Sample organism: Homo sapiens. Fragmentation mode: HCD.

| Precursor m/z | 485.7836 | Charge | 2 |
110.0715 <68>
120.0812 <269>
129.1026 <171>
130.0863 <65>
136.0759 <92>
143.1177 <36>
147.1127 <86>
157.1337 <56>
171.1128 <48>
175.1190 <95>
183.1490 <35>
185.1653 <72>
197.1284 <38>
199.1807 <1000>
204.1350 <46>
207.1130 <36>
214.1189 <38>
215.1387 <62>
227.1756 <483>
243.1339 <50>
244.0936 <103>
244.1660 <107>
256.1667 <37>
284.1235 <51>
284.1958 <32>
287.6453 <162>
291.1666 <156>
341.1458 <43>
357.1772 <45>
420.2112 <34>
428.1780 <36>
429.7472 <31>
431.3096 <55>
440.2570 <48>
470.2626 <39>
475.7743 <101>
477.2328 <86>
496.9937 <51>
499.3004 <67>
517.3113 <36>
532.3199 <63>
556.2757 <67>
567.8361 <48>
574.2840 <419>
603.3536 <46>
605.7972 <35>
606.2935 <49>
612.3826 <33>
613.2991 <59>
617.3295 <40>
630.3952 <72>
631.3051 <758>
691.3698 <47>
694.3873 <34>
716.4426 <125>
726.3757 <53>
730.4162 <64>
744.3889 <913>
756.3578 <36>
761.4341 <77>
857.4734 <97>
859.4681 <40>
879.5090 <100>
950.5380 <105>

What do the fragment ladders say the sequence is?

The precursor's neutral mass is 969.553 Da, given m/z 485.7836 and charge 2+.

The y ions, taken from the C-terminus, build up from water plus a proton (19.018):
y1 147.1127: +128.0949 = K
y2 204.1350: +57.0223 = G
y3 291.1666: +87.0316 = S
y4 420.2112: +129.0446 = E
y5 477.2328: +57.0216 = G
y6 574.2840: +97.0512 = P
y7 631.3051: +57.0211 = G
y8 744.3889: +113.0838 = L/I
y9 857.4734: +113.0845 = L/I
Taking the last y ion from MH+ leaves 113.09 = L/I

The match is the peptide LLLGPGESGK. Its calculated mass is 969.549 Da. The masses do not tell L from I, so that choice is not read from the ladders.

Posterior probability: 99%
Interpreted peaks:
147.1127 y1 +K
204.1350 y2 +G
291.1666 y3 +S
420.2112 y4 +E
477.2328 y5 +G
574.2840 y6 +P
287.6453 y6²⁺
631.3051 y7 +G
744.3889 y8 +L
857.4734 y9 +L
227.1756 b2 +LL
129.1026 y1-H2O
130.0863 y1-NH3
556.2757 y6-H2O
613.2991 y7-H2O
726.3757 y8-H2O
199.1807 a2
143.1177 int. LG-CO
171.1128 int. LG
284.1235 int. PGE
284.1958 int. LLG
341.1458 int. GPGE
428.1780 int. PGESG